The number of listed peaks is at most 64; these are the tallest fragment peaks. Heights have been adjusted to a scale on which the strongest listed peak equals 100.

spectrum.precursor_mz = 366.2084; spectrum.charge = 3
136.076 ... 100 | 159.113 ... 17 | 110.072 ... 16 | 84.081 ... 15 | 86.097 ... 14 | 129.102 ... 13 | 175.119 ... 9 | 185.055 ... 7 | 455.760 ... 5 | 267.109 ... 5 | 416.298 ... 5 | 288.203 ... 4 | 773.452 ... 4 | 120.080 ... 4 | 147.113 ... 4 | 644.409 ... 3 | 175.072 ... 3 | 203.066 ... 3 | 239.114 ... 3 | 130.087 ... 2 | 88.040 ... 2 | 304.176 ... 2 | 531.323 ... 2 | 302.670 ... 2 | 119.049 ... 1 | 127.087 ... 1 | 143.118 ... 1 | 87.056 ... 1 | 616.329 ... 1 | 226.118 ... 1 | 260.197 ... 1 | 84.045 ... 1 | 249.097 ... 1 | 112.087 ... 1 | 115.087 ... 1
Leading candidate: SVHEIDKIR
Estimated confidence: fairly confident, 95%
Runners-up: SVHEVEKIR [doubtful, 5%]
Mods: none
Chemical formula: C47H81N15O15
Calculated mass: 1095.6037 Da
Mass error: -0.3 ppm
Explained intensity: 39%
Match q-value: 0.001
Organism: Dreissena polymorpha
Observed mass: 1095.603 Da
Peak annotations (first sequence):
136.076 ... 100 "?" | 159.113 ... 17 "a2" | 110.072 ... 16 "Imm-H" | 84.081 ... 15 "Imm-K-NH3" | 86.097 ... 14 "Imm-L/I" | 129.102 ... 13 "?" | 175.119 ... 9 "y1" | 185.055 ... 7 "?" | 455.760 ... 5 "y7 2+" | 267.109 ... 5 "?" | 416.298 ... 5 "y3" | 288.203 ... 4 "y2" | 773.452 ... 4 "y6" | 120.080 ... 4 "?" | 147.113 ... 4 "?" | 644.409 ... 3 "y5" | 175.072 ... 3 "?" | 203.066 ... 3 "?" | 239.114 ... 3 "?" | 130.087 ... 2 "?" | 88.040 ... 2 "Imm-D" | 304.176 ... 2 "y7 3+" | 531.323 ... 2 "y4" | 302.670 ... 2 "?" | 119.049 ... 1 "?" | 127.087 ... 1 "?" | 143.118 ... 1 "?" | 87.056 ... 1 "?" | 616.329 ... 1 "?" | 226.118 ... 1 "?" | 260.197 ... 1 "?" | 84.045 ... 1 "Imm-E-H2O" | 249.097 ... 1 "?" | 112.087 ... 1 "Imm-R-NH3" | 115.087 ... 1 "?"

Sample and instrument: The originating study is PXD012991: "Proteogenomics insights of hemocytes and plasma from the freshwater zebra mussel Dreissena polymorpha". The analysed material came from Dreissena polymorpha. Peptides were generated by digestion with trypsin. Data were collected on Q Exactive.